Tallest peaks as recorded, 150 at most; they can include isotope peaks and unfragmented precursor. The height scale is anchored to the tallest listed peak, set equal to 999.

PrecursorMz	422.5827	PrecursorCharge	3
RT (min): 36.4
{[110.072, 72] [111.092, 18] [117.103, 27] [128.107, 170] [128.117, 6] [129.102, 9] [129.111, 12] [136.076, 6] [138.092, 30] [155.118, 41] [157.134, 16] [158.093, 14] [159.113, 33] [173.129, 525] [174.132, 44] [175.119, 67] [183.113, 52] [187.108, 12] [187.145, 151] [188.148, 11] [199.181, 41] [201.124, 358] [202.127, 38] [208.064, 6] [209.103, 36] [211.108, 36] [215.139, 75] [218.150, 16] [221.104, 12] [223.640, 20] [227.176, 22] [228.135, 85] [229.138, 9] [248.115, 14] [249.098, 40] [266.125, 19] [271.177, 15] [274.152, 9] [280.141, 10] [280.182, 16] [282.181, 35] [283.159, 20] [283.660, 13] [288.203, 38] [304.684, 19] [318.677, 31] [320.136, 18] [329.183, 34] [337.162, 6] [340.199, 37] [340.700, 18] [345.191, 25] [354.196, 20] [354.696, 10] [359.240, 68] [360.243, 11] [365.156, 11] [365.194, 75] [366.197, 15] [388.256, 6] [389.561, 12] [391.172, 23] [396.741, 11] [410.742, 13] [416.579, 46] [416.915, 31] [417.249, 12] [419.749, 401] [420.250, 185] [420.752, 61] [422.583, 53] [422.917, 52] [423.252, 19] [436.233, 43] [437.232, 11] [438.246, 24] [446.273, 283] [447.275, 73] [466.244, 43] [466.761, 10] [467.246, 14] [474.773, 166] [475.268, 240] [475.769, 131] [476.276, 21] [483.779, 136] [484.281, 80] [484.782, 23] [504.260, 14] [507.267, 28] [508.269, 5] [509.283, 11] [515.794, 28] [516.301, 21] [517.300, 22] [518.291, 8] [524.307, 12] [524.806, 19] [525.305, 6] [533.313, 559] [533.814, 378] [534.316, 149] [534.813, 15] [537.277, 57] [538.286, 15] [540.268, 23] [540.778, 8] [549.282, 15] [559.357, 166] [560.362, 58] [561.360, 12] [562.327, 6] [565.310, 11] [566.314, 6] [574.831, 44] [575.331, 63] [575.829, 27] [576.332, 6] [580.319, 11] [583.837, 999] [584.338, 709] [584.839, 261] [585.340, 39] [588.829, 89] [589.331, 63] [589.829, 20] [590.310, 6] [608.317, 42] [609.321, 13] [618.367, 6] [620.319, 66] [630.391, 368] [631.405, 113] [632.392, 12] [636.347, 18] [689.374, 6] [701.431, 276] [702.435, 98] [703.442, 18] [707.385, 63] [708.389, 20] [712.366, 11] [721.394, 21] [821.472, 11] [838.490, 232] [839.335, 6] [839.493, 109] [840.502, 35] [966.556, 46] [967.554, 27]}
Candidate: VTVQHAALSALR
ID confidence: confident, 99%
Modified residues: none
Elemental formula: C55H96N18O16
Calculated monoisotopic mass: 1264.7252 Da
Error: +0.9 ppm
Protein: Rap1 GTPase-GDP dissociation stimulator 1 (RAP1GDS1, P52306)
Residues: 375-386
Species: Homo sapiens
Observed mass: 1264.726 Da
Matched peaks: 110.072 Imm-H; 158.093 y1-NH3; 173.129 a2; 174.132 a2 iso1; 175.119 y1; 183.113 b2-H2O; 201.124 b2; 202.127 b2 iso1; 209.103 internal HA; 223.640 y4++; 228.135 internal VQ; 229.138 internal VQ iso1; 266.125 internal QH; 271.177 y2-NH3; 274.152 b5-H2O++; 280.141 internal HAA; 280.182 y5++; 282.181 b3-H2O; 283.159 b5++; 283.660 b5++ iso1; 288.203 y2; 318.677 b6++; 329.183 internal TVQ; 337.162 internal QHA; 345.191 b7-H2O++; 354.196 b7++; 354.696 b7++ iso1; 359.240 y3; 360.243 y3 iso1; 365.194 internal VQH; 366.197 internal VQH iso1; 389.561 y11+++; 410.742 b8++; 416.579 p-H2O+++; 416.915 p-H2O+++ iso1; 417.249 p-H2O+++ iso2; 419.749 y8++; 420.250 y8++ iso1; 420.752 y8++ iso2; 422.583 p+++; 422.917 p+++ iso1; 423.252 p+++ iso2; 436.233 internal VQHA; 437.232 internal VQHA iso1; 446.273 y4; 447.275 y4 iso1; 466.244 internal TVQH; 467.246 internal TVQH iso1; 474.773 y9-H2O++; 475.268 y9-NH3++; 475.769 y9-NH3++ iso1; 483.779 y9++; 484.281 y9++ iso1; 484.782 y9++ iso2; 524.307 y10-H2O++; 533.313 y10++; 533.814 y10++ iso1; 534.316 y10++ iso2; 534.813 y10++ iso3; 559.357 y5; 560.362 y5 iso1; 565.310 b5; 566.314 b5 iso1; 574.831 y11-H2O++; 583.837 y11++; 584.338 y11++ iso1; 584.839 y11++ iso2; 585.340 y11++ iso3; 630.391 y6; 636.347 b6; 689.374 b7-H2O; 701.431 y7; 702.435 y7 iso1; 703.442 y7 iso2; 707.385 b7; 708.389 b7 iso1; 838.490 y8; 839.493 y8 iso1; 840.502 y8 iso2; 966.556 y9; 967.554 y9 iso1

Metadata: Taxonomy: Homo sapiens. Peptides were fragmented with HCD.